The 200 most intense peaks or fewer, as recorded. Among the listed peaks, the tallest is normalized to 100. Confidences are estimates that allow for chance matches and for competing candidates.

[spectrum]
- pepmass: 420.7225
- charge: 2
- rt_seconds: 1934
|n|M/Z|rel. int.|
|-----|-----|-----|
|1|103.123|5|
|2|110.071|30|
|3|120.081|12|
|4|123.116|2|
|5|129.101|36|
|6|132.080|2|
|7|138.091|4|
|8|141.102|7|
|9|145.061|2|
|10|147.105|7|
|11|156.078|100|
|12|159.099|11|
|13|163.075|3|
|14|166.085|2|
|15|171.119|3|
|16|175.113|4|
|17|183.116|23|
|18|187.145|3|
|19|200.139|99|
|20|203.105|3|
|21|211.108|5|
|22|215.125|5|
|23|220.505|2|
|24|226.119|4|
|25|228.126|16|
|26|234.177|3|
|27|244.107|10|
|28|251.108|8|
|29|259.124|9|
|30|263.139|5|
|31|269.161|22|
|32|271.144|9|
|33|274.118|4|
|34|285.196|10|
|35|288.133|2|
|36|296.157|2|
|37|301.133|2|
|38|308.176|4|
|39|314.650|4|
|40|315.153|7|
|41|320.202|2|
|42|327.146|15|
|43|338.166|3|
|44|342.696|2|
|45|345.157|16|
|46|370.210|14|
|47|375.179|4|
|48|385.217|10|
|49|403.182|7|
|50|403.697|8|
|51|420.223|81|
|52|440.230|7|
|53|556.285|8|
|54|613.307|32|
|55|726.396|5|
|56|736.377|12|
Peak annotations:
156.078 y1
269.161 y2
370.210 y3
556.285 y4
613.307 y5
726.396 y6
211.108 b2-17
200.139 a2
244.107 internal GW
288.133 internal WT
327.146 internal GWT-18
345.157 internal GWT
110.071 imm(H)
Proposed peptides:
- NLGWTIH	99%
Mods: none | Elemental formula: C39H57N11O10 | Share of listed intensity explained: 50% | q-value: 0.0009 | Observed mass: 839.430 Da

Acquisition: Digested with trypsin.